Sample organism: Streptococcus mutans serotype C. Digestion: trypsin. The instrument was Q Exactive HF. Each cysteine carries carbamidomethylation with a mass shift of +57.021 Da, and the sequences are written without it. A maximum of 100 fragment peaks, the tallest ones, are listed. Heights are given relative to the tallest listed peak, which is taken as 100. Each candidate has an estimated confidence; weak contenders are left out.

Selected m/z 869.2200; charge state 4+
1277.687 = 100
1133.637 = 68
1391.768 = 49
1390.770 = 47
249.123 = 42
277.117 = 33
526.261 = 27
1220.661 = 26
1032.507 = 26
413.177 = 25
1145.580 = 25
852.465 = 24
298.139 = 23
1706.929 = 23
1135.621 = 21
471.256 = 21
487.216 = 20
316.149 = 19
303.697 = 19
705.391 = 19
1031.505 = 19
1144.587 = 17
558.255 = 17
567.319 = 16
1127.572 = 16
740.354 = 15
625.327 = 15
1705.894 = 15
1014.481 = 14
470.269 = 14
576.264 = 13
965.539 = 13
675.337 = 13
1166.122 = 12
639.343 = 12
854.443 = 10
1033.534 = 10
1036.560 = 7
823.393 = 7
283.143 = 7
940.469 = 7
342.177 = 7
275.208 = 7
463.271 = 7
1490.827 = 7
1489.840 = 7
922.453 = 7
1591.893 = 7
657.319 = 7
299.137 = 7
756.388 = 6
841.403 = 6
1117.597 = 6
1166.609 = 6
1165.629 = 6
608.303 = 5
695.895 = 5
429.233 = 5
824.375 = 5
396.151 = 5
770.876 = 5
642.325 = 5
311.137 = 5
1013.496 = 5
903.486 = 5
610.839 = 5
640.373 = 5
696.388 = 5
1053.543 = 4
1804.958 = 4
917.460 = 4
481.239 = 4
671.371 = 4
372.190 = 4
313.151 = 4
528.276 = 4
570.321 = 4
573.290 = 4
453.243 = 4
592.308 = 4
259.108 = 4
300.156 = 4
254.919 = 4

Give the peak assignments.
y2 +KK (275.208), y4 +GM (463.271), y5 +E (592.308), y6 +L (705.391), y7 +F (852.465), y8 +L (965.539), y10 +PA (1133.637), y10 2+ (567.319), y11 +S (1220.661), y11 2+ (610.839), y12 +G (1277.687), y12 2+ (639.343), y13 +I (1390.770), y13 2+ (695.895), y14 +V (1489.840), y16 +DT (1705.894), y17 +V (1804.958), y22 2+ (1165.629), b2 +EF (277.117), b5 +IDA (576.264), b6 +V (675.337), b8 +KN (917.460), b9 +N (1031.505), b10 +I (1144.587), b21 2+ (1127.572), y26-NH3 2+ (1391.768), b2-H2O (259.108), b3-H2O (372.190), b4-H2O (487.216), b5-H2O (558.255), b6-H2O (657.319), b9-H2O (1013.496), b9-NH3 (1014.481), b19-H2O 2+ (1033.534), a2 (249.123), int(VDT-H2O) (298.139), int(IDA) (300.156), int(GSPA) (313.151), int(VDT) (316.149), int(NNI) (342.177), int(PSNN) (413.177), int(LVDT) (429.233), int(KNNI) (470.269), int(PSNNL) (526.261), int(PSNNLV) (625.327), int(PALFLE) (671.371), y22 2+ isotope (1166.122)

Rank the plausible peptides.
- EFIDAVKNNIPSNNLVDTVIGSPALFLEGMKK (0.90)

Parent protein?
Triosephosphate isomerase (tpiA, P72484), residues 22 to 53.

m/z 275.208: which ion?
m/z: 275.208 | Ion: y2 | Description: the last 2 residues (KK), charge 1+

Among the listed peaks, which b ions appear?
b2, b5, b6, b8, b9, b10 and b21.

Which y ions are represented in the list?
y2, y4, y5, y6, y7, y8, y10, y11, y12, y13, y14, y16, y17 and y22.